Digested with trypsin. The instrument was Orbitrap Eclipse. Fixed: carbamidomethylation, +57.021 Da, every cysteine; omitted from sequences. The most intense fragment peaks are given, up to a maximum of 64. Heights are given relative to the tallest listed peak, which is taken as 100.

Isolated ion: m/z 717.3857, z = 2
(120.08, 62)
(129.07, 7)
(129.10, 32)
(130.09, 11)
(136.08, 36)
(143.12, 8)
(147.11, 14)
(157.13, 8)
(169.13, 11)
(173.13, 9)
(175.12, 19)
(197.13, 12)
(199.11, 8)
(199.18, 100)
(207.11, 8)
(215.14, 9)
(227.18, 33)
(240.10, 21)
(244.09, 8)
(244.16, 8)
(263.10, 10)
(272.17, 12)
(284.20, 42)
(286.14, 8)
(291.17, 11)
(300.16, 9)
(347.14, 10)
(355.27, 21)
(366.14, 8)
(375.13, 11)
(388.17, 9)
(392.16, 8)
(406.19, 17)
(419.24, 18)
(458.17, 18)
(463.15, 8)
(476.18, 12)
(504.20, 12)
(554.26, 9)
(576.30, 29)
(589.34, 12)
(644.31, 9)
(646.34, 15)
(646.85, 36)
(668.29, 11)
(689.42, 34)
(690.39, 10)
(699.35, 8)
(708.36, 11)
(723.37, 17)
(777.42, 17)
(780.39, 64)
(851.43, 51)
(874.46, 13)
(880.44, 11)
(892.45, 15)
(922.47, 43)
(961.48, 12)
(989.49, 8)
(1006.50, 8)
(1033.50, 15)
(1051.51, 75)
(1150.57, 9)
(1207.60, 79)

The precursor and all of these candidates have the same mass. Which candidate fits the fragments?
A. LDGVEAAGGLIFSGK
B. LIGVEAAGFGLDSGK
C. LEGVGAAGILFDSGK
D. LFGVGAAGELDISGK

Final answer: B, LIGVEAAGFGLDSGK. Ion matches (b and y): 3 for A, 13 for B, 4 for C and 2 for D.

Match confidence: almost certain
Fragment matches: 147.11 [y1], 291.17 [y3], 406.19 [y4], 576.30 [y6], 723.37 [y7], 780.39 [y8], 851.43 [y9], 922.47 [y10], 1051.51 [y11], 1150.57 [y12], 1207.60 [y13], 227.18 [b2], 284.20 [b3], 129.10 [y1-H2O], 130.09 [y1-NH3], 1033.50 [y11-H2O], 199.18 [a2], 129.07 [int AG], 286.14 [int GVE], 300.16 [int VEA], 120.08 [F immonium]